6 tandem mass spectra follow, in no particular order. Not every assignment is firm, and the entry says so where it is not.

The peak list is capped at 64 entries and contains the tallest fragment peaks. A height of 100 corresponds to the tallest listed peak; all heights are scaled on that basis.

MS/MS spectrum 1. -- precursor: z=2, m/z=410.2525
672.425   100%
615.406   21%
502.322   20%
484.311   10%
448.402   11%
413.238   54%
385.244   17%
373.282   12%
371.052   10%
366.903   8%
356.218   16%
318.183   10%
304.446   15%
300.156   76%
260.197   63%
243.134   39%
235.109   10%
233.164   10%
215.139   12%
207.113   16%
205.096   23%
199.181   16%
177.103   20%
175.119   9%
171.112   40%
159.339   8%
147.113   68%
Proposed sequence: FGIEIIK
How sure: 99%
Calculated monoisotopic mass: 818.4902 Da
Intensity explained: 82%
Cleavages seen: 6 of 6
Matched peaks:
147.113  y1
171.112  GI internal
177.103  a2
205.096  b2
215.139  IE-CO internal
243.134  IE internal
260.197  y2
300.156  GIE internal
318.183  b3
356.218  IEI internal
373.282  y3
413.238  GIEI internal
484.311  y4-H2O
502.322  y4
615.406  y5
672.425  y6

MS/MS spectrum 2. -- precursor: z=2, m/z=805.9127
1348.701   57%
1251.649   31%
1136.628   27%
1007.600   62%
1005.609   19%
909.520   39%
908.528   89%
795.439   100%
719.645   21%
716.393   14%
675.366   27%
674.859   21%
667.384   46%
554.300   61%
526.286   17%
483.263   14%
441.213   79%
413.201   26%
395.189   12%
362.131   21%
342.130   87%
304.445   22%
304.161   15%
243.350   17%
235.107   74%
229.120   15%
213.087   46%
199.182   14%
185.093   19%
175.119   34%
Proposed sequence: DFPDEVLQLIHER
How sure: 99%
Calculated monoisotopic mass: 1609.8100 Da
Intensity explained: 78%
Cleavages seen: 11 of 12
Matched peaks:
175.119  y1
185.093  PD-CO internal
213.087  PD internal
235.107  a2
304.161  y2
342.130  PDE internal
441.213  y3
554.300  y4
667.384  y5
674.859  y11++
675.366  y11++ isotope
795.439  y6
908.528  y7
1007.600  y8
1136.628  y9
1251.649  y10
1348.701  y11

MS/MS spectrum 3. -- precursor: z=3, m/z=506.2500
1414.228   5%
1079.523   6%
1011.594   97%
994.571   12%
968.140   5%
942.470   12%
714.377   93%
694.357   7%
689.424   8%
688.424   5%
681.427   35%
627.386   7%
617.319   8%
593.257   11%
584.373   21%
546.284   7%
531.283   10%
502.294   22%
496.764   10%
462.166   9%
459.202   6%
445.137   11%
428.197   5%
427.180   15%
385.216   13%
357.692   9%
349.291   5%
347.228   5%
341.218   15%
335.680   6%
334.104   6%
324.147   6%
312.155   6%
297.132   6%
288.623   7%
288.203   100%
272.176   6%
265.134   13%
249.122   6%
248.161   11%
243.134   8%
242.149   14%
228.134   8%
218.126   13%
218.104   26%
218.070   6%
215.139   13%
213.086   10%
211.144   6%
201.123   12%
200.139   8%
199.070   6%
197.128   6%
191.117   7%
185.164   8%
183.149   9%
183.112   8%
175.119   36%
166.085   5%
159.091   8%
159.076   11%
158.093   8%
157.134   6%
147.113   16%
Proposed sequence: IEGEM[Oxidation]QVPDVDIR
How sure: 99%
Calculated monoisotopic mass: 1515.7239 Da
Intensity explained: 38%
Cleavages seen: 6 of 12
Matched peaks:
158.093  y1-NH3
175.119  y1
215.139  a2
243.134  b2
288.203  y2
312.155  VPD internal
334.104  GEM[Oxidation] internal
357.692  y6++
385.216  y3-H2O
427.180  PDVD internal
462.166  GEM[Oxidation]Q internal
502.294  y4
617.319  y5
714.377  y6

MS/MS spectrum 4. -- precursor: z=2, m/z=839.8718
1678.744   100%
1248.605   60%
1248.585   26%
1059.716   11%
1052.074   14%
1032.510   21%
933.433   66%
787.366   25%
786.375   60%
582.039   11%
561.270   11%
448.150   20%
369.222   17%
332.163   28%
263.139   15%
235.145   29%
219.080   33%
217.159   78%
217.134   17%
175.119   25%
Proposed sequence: DNSSNEVFPQGAEER
How sure: 90%
Calculated monoisotopic mass: 1677.7231 Da
Intensity explained: 16%
Cleavages seen: 3 of 14
Matched peaks:
175.119  y1
786.375  y7
1032.510  y9

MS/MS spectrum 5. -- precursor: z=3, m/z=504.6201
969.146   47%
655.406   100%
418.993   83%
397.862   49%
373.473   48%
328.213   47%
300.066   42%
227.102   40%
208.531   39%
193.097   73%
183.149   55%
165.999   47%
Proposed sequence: KLQVVSDTLSFFK
How sure: 30%
Could also be: other - 70%
Matched peaks:
328.213  b6++
655.406  b6

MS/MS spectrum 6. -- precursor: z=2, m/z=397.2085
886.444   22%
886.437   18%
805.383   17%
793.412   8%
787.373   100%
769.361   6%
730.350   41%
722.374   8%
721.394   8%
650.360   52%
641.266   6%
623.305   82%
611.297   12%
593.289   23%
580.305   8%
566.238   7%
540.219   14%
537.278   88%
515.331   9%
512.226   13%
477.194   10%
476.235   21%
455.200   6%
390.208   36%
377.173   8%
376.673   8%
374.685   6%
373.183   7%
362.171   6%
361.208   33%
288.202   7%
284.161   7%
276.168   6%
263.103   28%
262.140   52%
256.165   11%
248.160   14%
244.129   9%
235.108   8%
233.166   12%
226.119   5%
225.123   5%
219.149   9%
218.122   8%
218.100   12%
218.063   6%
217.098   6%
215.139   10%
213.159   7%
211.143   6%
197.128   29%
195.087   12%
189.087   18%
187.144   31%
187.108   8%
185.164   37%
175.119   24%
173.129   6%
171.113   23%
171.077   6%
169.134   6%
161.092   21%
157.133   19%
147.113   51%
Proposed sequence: AVFDVDK
How sure: 99%
Calculated monoisotopic mass: 792.4018 Da
Intensity explained: 24%
Cleavages seen: 6 of 6
Matched peaks:
147.113  y1
171.113  b2
244.129  y2-H2O
262.140  y2
361.208  y3
362.171  VFD internal
476.235  y4
623.305  y5
722.374  y6
793.412  precursor

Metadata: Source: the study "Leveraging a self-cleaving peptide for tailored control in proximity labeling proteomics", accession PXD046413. Sample: Homo sapiens. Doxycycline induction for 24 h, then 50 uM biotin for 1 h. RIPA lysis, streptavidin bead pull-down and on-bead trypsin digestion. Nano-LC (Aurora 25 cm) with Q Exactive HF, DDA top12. The proteins were cleaved with trypsin. Mass spectrometer: Q Exactive HF. Fragment peaks have been charge-reduced to 1+ wherever their charge could be determined.